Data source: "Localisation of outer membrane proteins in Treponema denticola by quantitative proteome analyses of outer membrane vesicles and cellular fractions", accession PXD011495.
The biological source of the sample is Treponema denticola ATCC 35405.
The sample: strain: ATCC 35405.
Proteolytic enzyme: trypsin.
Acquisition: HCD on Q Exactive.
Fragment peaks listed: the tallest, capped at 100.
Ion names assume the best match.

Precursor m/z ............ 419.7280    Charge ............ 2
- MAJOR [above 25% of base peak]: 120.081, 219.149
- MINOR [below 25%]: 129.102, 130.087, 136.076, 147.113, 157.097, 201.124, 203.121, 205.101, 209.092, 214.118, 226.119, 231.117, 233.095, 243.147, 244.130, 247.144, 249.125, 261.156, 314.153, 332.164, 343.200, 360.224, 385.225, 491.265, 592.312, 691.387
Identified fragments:
* 147.11 = y(1)
* 261.16 = y(2)
* 360.22 = y(3)
* 491.27 = y(4)
* 592.31 = y(5)
* 691.39 = y(6)
* 247.14 = b(2)
* 129.10 = y(1)-H2O
* 130.09 = y(1)-NH3
* 243.15 = y(2)-H2O
* 244.13 = y(2)-NH3
* 343.20 = y(3)-NH3
* 219.15 = a(2)
* 201.12 = int. VT
* 203.12 = int. MV-CO
* 205.10 = int. TM-CO
* 214.12 = int. VN
* 231.12 = int. MV
* 233.10 = int. TM
* 314.15 = int. VTM-H2O
* 332.16 = int. VTM
* 120.08 = F immonium
Interpretation: FVTMVNK [confident, 99%]
Molecular formula: C38H63N9O10S; Calculated monoisotopic mass: 837.4419 Da; Error: -0.5 ppm; Intensity explained: 91%; Backbone bonds with an ion: 6 of 6; Protein match: (R)-2-hydroxyglutaryl-CoA dehydratase, beta subunit, putative (TDE_0389, Q73QQ4); Residues: 237-243; Organism: Treponema denticola